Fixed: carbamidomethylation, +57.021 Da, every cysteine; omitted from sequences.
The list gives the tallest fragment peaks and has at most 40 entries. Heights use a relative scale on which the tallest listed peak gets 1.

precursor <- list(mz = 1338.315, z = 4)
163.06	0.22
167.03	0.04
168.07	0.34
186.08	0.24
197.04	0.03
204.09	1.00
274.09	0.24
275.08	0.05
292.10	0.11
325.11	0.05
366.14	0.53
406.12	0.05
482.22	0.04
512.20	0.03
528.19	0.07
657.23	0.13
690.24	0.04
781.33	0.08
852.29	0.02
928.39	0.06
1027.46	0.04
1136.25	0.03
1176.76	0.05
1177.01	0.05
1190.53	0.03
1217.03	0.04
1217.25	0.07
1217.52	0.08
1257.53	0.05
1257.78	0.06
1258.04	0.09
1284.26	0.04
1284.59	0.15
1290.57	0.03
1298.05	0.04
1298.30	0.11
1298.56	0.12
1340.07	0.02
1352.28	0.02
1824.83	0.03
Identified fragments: none
Leading candidate: no reliable match
Observed mass: 5349.231 Da

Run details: Enzyme: trypsin. Fragmentation was done with HCD.